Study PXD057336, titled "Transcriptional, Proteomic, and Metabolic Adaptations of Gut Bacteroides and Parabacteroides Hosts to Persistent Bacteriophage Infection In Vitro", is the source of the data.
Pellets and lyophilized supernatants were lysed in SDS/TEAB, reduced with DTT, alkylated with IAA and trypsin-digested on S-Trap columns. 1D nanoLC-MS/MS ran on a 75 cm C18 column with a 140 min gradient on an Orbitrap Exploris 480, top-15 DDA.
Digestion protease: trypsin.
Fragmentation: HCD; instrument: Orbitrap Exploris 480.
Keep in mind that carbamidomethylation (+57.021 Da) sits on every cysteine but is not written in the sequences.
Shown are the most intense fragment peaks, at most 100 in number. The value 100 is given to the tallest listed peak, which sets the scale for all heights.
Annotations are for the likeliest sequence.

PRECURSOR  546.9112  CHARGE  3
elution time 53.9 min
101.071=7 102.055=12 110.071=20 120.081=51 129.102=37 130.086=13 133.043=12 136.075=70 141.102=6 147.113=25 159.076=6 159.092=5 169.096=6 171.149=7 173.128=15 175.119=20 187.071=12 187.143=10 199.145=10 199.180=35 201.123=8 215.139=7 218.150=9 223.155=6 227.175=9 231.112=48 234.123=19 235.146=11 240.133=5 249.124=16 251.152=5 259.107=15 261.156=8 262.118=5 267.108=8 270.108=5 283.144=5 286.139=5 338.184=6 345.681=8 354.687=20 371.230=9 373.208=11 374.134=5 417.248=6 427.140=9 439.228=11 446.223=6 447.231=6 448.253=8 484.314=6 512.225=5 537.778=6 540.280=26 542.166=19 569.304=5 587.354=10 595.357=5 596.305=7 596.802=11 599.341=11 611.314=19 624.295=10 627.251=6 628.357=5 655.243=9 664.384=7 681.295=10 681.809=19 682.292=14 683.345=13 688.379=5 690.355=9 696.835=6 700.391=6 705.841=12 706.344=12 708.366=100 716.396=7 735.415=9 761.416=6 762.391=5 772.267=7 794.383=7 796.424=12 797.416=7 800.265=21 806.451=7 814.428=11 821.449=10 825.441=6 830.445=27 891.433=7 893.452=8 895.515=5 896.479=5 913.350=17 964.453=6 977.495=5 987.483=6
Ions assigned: 175.119 [y1] | 338.184 [y2] | 439.228 [y3] | 540.280 [y4] | 611.314 [y5] | 708.366 [y6] | 354.687 [y6 2+] | 821.449 [y7] | 624.295 [y10 2+] | 681.809 [y11 2+] | 690.355 [y6-H2O] | 345.681 [y6-H2O 2+] | 259.107 [b2-H2O] | 374.134 [b3-H2O] | 800.265 [b6-H2O] | 913.350 [b7-H2O] | 102.055 [a1] | 249.124 [a2] | 427.140 [internal CEH] | 542.166 [internal DCEH] | 110.071 [immonium H] | 120.081 [immonium F] | 133.043 [immonium C(cam)] | 136.075 [immonium Y]
Putative peptide: EFDCEHIPATTYR
Probability: 99%
Mods: only the fixed ones | Chemical formula: C71H103N19O24S | Precursor error: -1.6 ppm | Cleavages seen: 9 of 12 | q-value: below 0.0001 | Observed mass: 1637.712 Da | Residues whose order the peaks leave open: E1-F2, C4-H6
Likely co-fragmented peptide: KEILDTNYQGEVINHDVAK [z=4] - 147.113 [y1] | 218.150 [y2] | 371.230 [b3] | 484.314 [b4] | 569.304 [y5] | 599.341 [b5] | 683.345 [y6] | 700.391 [b6] | 814.428 [b7] | 977.495 [b8]